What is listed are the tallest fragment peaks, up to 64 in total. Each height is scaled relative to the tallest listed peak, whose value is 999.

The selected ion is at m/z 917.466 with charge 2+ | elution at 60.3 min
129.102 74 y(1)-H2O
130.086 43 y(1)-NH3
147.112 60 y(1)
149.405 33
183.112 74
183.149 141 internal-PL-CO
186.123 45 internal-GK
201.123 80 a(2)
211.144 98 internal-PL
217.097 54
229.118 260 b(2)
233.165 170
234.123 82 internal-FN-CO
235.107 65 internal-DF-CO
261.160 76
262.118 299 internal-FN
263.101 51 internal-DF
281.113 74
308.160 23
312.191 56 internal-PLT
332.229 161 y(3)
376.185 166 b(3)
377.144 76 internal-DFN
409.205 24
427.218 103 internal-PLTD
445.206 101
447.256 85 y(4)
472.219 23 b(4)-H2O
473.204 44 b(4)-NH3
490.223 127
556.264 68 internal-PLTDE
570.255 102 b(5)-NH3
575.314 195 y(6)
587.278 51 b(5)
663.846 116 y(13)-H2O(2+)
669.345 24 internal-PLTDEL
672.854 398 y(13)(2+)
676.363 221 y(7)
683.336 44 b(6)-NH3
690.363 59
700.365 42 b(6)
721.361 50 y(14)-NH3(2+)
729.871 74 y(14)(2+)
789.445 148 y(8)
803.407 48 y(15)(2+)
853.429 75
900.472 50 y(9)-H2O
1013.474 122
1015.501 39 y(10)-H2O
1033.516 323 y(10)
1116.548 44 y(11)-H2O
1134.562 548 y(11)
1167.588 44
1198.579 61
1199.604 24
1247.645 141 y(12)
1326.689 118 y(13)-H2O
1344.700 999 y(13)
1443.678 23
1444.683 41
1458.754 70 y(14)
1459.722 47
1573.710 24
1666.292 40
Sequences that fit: {"LDFNPLTDELTGADGKK": "99%"}
Calculated mass: 1832.9156 Da
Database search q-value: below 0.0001
Protein match: Aconitate hydratase, mitochondrial (mAcon1, Q9VIE8)
Position in protein: 513-529
Observed mass: 1832.917 Da
Residues whose order the peaks leave open: L1-D2, D8-E9, G12-A13, G15-K16

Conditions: Organism: Drosophila melanogaster. The sample: material: flight muscle. Cleaved with trypsin. Instrument and fragmentation method: Q Exactive HF, HCD.